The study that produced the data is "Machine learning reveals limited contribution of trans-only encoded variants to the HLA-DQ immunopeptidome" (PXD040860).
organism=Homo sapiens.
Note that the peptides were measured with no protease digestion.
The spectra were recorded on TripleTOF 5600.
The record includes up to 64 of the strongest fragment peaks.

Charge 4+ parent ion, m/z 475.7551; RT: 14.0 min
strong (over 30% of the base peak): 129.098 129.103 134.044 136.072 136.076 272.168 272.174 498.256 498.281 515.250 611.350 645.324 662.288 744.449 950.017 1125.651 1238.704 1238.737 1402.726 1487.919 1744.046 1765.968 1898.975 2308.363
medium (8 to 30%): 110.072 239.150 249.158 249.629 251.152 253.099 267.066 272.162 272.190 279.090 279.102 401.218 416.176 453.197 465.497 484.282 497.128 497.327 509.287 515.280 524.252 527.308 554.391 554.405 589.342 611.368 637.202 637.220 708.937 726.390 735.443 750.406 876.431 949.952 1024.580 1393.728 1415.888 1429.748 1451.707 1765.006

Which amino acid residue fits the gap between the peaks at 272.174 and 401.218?
The observed gap, 129.044, agrees with the residue mass of glutamate (E), 129.043.

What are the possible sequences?
GDKDVM(ox)ITGKLDIPEPR
Assignment confidence: secure, 99%

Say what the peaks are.
249.63: y4^2, 272.16: int. ITG, 272.17: y2, 401.22: y3, 416.18: b4, 484.28: y8^2, 498.26: y4, 515.25: b5, 611.35: y5, 645.32: b12^2, 662.29: b6, 726.39: y6, 750.41: b14^2, 876.43: b8, 1024.58: y9, 1125.65: y10, 1238.70: y11, 1402.73: b13

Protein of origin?
Plexin-B2 (PLXNB2, O15031), residues 1292 to 1308.

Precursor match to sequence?
+7.4 ppm, based on a calculated m/z of 475.7516.

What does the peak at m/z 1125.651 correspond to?
That's y10 at m/z 1125.651, in other words the last 10 residues (TGKLDIPEPR), charge 1+.

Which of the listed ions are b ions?
b4, b5, b6, b8, b12, b13 and b14.